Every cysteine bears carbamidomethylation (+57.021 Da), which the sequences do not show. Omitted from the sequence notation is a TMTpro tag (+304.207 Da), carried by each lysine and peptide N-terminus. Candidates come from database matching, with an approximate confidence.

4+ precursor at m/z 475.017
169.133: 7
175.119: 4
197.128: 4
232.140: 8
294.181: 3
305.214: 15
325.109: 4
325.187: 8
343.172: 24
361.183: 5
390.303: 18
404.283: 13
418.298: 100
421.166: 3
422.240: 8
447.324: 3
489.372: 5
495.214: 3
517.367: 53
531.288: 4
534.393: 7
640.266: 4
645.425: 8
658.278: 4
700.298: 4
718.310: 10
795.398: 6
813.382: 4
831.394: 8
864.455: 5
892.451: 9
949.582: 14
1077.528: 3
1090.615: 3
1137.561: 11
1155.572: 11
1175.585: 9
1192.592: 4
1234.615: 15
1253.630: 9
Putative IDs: no confident match
Observed mass: 1896.039 Da

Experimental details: Origin (species): Python bivittatus. Recorded for this sample: material: heart ventricle tissue; mixed: pooled feeding timepoints (TMT multiplex). Peptides were generated by digestion with trypsin. Instrument: Q Exactive HF-X. These are deconvoluted peaks, so an ion of higher charge, the precursor included, can appear at its 1+ m/z.